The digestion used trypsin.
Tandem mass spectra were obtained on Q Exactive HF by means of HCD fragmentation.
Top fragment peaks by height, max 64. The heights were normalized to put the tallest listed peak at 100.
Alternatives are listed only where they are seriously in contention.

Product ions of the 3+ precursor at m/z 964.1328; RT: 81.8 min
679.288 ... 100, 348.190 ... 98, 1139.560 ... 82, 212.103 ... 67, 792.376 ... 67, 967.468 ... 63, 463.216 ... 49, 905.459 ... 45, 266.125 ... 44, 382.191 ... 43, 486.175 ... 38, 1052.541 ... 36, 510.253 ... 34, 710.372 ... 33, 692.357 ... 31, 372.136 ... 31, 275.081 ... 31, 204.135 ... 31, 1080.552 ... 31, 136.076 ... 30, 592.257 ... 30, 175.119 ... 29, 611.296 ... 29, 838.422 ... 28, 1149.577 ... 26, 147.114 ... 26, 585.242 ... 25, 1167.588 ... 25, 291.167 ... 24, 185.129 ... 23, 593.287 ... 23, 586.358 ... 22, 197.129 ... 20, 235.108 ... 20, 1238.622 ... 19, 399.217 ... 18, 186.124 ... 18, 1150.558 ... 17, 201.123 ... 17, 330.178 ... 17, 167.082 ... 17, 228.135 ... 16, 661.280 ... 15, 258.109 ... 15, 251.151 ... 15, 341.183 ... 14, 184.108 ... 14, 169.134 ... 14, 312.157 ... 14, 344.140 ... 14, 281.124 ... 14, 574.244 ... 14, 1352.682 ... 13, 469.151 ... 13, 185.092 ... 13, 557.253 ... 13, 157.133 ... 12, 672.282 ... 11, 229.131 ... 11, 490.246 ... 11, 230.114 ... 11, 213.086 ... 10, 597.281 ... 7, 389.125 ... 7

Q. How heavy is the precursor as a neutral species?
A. It comes to 2889.377 Da, via (m/z − 1.00728) × 3.

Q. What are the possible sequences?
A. IMHQTVQELSPNC(cam)NVSFLLSEDGSGK (very strong, 99%)

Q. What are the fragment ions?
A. 679.288: y_7, 348.190: y_4, 1139.560: y_11, 212.103: int. PN, 792.376: y_8, 967.468: b_8, 463.216: y_5, 905.459: y_9, 266.125: int. HQ, 382.191: b_3, 486.175: int. PNC(cam)N, 1052.541: y_10, 510.253: b_4, 710.372: b_6, 692.357: b_6-H2O, 372.136: int. PNC(cam), 275.081: int. NC(cam), 204.135: y_2, 1080.552: b_9, 592.257: y_6, 611.296: b_5, 838.422: b_7, 1149.577: b_10-H2O, 147.114: y_1, 585.242: int. PNC(cam)NV, 1167.588: b_10, 291.167: y_3, 593.287: b_5-H2O, 235.108: int. SF, 1238.622: y_12, 186.124: y_2-H2O, 1150.558: b_10-NH3, 201.123: int. TV, 330.178: y_4-H2O, 167.082: int. SP-H2O, 228.135: int. VQ, 661.280: y_7-H2O, 258.109: int. QE, 184.108: int. PN-CO, 574.244: y_6-H2O, 1352.682: y_13, 185.092: int. SP, 672.282: int. PNC(cam)NVS, 230.114: int. QT, 389.125: int. NC(cam)N

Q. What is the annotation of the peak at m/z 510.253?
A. m/z 510.253 is due to b_4, that is, the first 4 residues (IMHQ), charge 1+.

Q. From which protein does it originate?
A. hexokinase (HK1, A0ABI7Y7U3), residues 1013 to 1038.

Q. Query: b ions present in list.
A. b3, b4, b5, b6, b7, b8, b9 and b10.

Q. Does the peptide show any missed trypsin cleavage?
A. It has none.